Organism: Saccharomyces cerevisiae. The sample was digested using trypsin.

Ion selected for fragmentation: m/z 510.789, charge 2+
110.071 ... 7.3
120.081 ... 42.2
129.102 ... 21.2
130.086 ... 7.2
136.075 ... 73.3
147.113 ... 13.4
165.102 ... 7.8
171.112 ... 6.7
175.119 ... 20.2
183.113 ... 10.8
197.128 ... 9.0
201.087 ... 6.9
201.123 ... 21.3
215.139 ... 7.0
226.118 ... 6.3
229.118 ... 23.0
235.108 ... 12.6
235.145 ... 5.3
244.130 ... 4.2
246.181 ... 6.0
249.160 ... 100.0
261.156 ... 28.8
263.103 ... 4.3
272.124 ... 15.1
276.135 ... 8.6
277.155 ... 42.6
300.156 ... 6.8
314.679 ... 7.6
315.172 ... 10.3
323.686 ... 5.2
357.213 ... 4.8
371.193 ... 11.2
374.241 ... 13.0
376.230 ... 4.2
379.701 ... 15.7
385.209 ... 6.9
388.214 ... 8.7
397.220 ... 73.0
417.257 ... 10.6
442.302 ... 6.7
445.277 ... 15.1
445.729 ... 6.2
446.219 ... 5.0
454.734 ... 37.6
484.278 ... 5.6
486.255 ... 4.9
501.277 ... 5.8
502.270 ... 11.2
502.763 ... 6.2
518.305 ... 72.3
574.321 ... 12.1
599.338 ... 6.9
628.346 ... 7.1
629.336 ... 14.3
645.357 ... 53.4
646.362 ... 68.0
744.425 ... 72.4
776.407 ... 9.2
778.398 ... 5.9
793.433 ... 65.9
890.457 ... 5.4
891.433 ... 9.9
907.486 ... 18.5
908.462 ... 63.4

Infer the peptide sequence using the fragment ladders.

From precursor m/z 510.789 and charge 2+, the neutral mass comes to 1019.563 Da.

y ions read from the C-terminal end; the starting point is water plus a proton (19.018):
y1 147.113: +128.095 = K
y2 261.156: +114.043 = N
y3 374.241: +113.085 = L/I
y4 445.277: +71.036 = A
y5 574.321: +129.044 = E
y6 645.357: +71.036 = A
y7 744.425: +99.068 = V
y8 907.486: +163.061 = Y
Going from the last y ion to the whole peptide (MH+): 113.08 = L/I

The match is the peptide LYVAEALNK. Its calculated mass is 1019.565 Da. These steps cannot tell L from I.

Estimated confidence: secure, 99%
Assigned peaks:
mz,ion
129.10,y1-H2O
130.09,y1-NH3
136.08,immonium Y
147.11,y1
244.13,y2-NH3
249.16,a2
261.16,y2
272.12,int AEA
277.16,b2
300.16,int VAE
357.21,y3-NH3
371.19,int VAEA
374.24,y3
385.21,int AEAL
445.28,y4
574.32,y5
629.34,b6-H2O
645.36,y6
744.43,y7
890.46,y8-NH3
907.49,y8